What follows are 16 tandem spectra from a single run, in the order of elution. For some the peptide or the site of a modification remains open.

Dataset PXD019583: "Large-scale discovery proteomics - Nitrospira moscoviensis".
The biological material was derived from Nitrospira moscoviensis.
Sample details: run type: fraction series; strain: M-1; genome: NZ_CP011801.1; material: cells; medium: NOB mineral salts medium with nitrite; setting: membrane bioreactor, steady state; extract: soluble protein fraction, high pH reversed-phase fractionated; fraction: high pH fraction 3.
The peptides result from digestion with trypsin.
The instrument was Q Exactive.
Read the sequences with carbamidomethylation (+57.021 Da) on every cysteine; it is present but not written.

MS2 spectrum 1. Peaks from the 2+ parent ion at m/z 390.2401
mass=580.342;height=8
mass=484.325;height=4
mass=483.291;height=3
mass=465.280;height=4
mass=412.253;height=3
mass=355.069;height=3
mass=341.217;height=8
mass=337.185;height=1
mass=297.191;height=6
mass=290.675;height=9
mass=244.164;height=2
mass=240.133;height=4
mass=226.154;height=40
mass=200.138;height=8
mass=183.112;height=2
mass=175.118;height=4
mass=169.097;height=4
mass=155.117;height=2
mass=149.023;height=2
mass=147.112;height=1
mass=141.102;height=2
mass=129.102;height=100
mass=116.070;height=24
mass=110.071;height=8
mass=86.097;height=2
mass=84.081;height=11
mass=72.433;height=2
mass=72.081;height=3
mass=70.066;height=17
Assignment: AKPAAPKP 95%
Annotation:
Imm-P	70.066
Imm-K-NH3	84.081
y1	116.070
b2-NH3	183.112
b2	200.138
y2-H2O	226.154
PAA internal	240.133
y2	244.164
y6++	290.675
b3	297.191
PAAP internal	337.185
y3	341.217
y4	412.253
PAAPK internal	465.280
y5	483.291
y6	580.342

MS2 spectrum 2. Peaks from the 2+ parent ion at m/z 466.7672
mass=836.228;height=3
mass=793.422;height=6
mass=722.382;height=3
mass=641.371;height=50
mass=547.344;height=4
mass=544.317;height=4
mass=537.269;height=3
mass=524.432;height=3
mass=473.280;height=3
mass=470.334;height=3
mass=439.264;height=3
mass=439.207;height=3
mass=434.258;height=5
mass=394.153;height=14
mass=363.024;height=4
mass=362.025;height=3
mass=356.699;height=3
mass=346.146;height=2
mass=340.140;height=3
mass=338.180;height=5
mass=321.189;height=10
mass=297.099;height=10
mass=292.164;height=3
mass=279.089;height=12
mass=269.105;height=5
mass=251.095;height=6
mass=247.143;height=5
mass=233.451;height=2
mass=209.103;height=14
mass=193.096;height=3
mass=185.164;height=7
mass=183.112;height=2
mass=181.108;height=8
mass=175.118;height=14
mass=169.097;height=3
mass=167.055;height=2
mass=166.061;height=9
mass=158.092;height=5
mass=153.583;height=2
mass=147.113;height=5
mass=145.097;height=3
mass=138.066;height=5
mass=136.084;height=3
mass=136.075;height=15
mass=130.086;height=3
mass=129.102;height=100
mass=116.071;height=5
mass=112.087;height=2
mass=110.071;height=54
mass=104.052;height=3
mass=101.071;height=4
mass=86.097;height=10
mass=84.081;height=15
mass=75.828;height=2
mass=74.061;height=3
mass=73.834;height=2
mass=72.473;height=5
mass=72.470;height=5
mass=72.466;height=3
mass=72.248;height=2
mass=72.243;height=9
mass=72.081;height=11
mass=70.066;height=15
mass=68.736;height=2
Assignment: YKPAQAVR 55% / other 45%
Annotation:
Imm-P	70.066
Imm-V	72.081
Imm-K-NH3	84.081
Imm-Q	101.071
Imm-R-NH3	112.087
Imm-Y	136.075
y1-NH3	158.092
y1	175.118
b2	292.164
y6++	321.189
y4	473.280
y5	544.317
y6	641.371

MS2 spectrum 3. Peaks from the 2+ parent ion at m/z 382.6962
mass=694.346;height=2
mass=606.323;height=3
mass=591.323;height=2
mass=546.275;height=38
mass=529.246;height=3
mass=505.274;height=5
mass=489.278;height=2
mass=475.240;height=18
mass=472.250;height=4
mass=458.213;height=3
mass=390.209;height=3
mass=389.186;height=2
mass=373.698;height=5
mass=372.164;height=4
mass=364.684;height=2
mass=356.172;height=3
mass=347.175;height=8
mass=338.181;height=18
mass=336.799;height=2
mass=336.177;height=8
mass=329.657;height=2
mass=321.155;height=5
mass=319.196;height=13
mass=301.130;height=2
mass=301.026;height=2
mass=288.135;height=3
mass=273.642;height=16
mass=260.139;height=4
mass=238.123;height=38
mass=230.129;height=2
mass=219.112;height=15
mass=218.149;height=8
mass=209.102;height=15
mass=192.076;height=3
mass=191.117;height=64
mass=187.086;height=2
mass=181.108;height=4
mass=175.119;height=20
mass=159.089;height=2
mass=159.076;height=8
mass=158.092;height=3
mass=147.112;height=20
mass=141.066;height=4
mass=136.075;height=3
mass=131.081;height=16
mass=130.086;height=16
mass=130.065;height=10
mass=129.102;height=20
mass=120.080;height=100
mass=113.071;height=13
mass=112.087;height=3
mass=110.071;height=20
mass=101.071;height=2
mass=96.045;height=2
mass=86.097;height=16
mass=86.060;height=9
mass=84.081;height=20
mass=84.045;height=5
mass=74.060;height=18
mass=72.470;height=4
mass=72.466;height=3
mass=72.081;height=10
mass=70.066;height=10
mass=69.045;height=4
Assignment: GTTWTAK 85% / other 15%
Annotation:
Imm-T	74.060
Imm-K-NH3	84.081
y1-H2O	129.102
y1-NH3	130.086
a2	131.081
b2-H2O	141.066
y1	147.112
b2	159.076
Imm-W	159.089
y2	218.149
y3	319.196
p-H2O++	373.698
y4	505.274
y5	606.323

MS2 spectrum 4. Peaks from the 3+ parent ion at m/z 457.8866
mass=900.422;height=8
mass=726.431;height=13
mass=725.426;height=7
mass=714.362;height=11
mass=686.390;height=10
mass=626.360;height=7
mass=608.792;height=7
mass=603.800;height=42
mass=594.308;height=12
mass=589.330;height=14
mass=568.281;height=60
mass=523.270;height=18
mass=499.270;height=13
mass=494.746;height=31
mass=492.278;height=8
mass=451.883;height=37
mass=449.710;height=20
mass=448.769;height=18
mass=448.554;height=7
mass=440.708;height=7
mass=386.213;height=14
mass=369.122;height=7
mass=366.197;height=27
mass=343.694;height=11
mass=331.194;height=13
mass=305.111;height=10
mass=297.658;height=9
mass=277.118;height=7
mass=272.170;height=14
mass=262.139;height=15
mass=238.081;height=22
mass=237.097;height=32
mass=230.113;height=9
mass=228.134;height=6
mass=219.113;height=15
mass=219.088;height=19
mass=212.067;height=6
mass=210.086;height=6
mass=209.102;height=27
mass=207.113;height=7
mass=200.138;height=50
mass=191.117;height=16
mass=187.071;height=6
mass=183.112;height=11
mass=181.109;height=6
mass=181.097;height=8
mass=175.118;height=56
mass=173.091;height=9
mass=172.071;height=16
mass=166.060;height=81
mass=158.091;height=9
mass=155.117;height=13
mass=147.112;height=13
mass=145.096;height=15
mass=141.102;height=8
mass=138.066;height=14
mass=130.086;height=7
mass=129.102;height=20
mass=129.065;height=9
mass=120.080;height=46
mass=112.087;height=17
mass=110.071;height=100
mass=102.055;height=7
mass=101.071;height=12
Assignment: unknown

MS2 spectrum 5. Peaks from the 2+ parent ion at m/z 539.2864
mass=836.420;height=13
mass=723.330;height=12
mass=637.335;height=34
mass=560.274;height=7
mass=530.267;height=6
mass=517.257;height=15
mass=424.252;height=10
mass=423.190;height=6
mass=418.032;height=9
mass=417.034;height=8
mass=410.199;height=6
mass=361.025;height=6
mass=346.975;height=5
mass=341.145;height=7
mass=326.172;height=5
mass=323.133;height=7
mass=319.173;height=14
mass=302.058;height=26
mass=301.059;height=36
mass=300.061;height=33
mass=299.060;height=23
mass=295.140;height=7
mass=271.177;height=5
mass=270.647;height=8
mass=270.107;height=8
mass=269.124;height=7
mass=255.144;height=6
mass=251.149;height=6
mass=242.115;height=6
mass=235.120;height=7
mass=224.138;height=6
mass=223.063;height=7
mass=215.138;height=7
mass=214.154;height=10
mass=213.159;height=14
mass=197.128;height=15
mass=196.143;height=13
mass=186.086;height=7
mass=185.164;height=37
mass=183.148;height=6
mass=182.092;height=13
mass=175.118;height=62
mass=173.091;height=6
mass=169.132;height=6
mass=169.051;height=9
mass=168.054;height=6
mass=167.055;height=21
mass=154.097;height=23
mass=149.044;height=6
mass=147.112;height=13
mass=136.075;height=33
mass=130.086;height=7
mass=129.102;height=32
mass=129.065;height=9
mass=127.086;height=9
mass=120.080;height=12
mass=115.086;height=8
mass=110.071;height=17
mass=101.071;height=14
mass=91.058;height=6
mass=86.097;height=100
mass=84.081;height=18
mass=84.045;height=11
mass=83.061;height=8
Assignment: no confident match

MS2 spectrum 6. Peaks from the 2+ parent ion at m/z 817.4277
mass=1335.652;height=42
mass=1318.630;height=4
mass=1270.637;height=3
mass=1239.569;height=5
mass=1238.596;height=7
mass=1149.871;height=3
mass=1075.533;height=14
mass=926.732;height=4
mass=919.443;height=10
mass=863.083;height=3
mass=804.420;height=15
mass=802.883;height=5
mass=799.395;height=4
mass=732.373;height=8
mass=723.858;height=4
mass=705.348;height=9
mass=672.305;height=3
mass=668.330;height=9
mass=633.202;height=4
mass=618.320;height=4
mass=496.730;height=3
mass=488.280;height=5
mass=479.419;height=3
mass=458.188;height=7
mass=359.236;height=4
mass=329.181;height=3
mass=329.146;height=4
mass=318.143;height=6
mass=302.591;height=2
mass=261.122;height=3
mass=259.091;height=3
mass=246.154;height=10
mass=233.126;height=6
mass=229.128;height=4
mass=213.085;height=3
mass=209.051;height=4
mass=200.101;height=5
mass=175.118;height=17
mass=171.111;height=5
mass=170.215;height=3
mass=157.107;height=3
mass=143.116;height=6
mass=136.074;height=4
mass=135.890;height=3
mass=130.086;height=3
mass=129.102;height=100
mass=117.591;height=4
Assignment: unassigned

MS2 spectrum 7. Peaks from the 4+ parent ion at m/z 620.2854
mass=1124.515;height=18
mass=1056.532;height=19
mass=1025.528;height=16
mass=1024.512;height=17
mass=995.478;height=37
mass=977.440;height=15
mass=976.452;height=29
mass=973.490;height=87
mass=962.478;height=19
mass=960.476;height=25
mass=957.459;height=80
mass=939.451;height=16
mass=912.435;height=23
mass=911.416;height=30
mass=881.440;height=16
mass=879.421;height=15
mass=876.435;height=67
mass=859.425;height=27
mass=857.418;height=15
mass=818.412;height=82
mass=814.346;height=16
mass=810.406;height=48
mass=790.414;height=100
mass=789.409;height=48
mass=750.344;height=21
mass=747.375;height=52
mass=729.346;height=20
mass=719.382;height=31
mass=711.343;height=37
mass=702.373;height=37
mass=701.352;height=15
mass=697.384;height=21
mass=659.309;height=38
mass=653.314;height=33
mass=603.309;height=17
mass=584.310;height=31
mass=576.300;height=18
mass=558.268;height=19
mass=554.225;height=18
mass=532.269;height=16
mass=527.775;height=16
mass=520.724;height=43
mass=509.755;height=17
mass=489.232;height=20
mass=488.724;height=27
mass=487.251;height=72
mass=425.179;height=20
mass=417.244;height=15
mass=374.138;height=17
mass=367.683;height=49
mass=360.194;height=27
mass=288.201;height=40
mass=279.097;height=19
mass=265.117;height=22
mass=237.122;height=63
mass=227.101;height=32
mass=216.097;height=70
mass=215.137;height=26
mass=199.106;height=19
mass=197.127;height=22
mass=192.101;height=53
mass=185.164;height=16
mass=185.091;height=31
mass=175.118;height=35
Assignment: no peptide assigned

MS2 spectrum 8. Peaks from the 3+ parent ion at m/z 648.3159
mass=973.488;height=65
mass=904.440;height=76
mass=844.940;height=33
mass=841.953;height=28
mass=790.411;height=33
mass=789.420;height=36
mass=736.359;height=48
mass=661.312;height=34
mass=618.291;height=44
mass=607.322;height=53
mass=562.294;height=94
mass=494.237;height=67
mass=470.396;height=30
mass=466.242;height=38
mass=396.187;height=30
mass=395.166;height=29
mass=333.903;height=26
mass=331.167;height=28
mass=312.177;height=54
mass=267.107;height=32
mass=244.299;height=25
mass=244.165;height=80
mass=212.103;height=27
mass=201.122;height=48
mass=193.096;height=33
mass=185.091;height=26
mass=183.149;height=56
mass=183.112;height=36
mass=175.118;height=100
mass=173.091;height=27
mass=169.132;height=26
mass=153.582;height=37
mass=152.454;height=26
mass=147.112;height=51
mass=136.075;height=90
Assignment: HEGAVIEM[Oxidation]GVDNLGQTTR 90%
Annotation:
y1	175.118
b2	267.107
b4	395.166
a5	466.242
b5	494.237
y5	562.294
b6	607.322
b7	736.359
y7	789.420
y8	904.440

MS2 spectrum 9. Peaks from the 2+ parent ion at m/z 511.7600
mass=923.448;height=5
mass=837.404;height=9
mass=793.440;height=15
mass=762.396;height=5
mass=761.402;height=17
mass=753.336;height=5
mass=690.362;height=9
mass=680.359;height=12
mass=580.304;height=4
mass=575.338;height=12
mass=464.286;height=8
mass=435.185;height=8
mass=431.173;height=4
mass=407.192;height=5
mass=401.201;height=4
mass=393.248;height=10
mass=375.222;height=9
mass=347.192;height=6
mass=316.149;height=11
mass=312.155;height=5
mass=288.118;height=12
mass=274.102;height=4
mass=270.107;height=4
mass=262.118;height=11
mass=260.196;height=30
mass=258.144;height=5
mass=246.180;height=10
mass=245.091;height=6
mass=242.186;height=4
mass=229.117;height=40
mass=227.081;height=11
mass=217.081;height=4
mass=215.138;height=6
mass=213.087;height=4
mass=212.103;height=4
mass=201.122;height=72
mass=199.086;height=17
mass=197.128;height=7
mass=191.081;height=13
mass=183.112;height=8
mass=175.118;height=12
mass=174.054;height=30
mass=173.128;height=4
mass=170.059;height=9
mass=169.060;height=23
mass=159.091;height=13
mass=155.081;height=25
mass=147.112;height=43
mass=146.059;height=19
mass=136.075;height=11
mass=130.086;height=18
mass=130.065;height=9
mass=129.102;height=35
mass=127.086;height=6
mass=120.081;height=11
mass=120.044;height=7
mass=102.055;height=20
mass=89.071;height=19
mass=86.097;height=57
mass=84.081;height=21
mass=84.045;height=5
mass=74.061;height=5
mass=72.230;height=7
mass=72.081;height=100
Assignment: no reliable match

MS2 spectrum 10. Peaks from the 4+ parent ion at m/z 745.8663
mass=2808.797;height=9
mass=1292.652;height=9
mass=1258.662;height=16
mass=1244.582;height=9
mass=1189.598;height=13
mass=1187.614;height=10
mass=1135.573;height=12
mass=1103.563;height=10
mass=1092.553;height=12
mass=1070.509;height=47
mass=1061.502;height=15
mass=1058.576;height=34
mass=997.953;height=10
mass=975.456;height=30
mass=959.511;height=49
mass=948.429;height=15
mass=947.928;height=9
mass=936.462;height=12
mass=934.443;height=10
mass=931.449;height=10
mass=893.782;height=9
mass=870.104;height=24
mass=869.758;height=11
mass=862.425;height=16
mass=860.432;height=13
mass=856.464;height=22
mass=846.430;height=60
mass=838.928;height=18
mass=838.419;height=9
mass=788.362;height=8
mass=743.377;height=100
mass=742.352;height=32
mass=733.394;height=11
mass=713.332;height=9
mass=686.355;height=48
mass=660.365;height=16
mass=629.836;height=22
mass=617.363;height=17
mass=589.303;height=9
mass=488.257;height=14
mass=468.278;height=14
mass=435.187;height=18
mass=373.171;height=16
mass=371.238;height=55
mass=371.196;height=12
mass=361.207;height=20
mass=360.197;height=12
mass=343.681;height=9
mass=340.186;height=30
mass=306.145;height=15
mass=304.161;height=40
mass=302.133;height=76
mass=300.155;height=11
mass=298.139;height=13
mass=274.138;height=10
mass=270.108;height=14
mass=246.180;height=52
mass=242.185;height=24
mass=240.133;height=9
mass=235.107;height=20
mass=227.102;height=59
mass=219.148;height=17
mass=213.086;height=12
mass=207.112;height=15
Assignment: not identified

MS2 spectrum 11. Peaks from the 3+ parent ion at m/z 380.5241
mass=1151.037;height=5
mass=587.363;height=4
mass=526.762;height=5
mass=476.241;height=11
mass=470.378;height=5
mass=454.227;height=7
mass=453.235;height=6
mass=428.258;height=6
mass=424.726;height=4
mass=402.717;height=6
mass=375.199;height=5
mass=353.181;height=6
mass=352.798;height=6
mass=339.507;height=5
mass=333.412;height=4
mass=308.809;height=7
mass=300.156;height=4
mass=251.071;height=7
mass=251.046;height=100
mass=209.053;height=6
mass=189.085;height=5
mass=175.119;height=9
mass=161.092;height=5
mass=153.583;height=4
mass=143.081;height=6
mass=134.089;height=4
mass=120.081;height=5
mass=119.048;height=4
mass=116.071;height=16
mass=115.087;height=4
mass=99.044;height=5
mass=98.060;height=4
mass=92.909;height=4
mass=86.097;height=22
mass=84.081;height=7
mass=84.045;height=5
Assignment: STSTTVHHNR 25% / other 75%
Annotation:
a2	161.092
y1	175.119
b2	189.085
y8++	476.241
y9++	526.762

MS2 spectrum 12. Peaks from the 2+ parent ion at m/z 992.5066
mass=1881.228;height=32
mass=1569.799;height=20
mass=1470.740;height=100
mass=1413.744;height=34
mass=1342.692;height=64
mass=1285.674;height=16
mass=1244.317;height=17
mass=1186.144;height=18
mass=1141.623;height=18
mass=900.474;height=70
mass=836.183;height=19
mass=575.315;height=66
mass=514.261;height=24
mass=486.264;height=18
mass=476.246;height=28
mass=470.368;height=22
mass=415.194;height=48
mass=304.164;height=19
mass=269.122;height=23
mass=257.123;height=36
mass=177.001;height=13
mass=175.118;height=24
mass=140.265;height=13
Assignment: no peptide assigned

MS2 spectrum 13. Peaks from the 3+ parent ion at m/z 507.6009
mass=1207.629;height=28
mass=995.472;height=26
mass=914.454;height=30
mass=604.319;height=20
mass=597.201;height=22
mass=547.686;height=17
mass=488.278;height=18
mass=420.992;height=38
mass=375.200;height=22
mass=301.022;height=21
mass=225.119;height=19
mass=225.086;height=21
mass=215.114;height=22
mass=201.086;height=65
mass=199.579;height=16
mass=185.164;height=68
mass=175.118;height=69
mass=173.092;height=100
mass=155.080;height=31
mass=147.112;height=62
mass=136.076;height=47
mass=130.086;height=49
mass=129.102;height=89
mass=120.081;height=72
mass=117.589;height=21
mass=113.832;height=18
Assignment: AELVIDDRSDLFK 85% / other 15%
Annotation:
Imm-F	120.081
y1-H2O	129.102
y1-NH3	130.086
y1	147.112
a2	173.092
b2	201.086
y10++	604.319
y8	995.472
y10	1207.629

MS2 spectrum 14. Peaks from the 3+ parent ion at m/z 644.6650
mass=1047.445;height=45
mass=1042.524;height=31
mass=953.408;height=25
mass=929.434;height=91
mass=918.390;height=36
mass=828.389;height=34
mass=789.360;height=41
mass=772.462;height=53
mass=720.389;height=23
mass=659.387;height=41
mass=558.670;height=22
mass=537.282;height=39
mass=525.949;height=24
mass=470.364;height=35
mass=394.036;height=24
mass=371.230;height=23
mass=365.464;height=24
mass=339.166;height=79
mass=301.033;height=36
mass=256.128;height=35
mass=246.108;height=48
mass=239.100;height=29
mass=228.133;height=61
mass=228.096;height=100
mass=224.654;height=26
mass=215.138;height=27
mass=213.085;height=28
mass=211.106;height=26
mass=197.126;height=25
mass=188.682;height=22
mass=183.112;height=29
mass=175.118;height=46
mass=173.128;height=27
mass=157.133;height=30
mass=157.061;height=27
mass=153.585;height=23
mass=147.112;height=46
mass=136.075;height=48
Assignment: RLSGMDEEELLQDLKR 90%
Annotation:
y1	175.118
y5	659.387
y6	772.462
b7	789.360
b8	918.390
b9	1047.445

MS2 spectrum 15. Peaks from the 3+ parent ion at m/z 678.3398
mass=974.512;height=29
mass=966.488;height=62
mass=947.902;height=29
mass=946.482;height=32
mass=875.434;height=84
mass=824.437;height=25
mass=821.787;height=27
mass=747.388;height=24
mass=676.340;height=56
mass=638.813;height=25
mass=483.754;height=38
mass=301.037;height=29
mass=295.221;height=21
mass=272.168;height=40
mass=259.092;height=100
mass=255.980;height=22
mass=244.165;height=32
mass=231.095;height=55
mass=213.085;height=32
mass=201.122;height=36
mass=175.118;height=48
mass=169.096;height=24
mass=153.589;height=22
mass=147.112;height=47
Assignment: RYDGIAAQVIEVCNEAPK 90%
Annotation:
y1	147.112
y2	244.165
b6	676.340
b7	747.388
b8	875.434
b9	974.512

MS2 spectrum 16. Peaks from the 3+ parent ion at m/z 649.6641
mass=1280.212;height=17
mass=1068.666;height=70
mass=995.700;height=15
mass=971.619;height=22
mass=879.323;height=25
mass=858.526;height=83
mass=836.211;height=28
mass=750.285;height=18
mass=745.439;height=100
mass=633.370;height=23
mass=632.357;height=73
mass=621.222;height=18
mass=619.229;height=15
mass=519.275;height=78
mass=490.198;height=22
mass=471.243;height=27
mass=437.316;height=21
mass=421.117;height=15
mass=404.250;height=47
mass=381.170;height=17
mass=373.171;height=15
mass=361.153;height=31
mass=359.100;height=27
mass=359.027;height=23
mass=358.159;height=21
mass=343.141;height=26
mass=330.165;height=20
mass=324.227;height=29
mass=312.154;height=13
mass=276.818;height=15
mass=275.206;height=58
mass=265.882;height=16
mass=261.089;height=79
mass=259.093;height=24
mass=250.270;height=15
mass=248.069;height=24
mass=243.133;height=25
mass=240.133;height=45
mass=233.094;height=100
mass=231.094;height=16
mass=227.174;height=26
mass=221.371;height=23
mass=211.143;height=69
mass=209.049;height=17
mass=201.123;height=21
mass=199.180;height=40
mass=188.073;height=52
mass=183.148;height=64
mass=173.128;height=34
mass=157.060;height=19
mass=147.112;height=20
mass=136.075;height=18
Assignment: not identified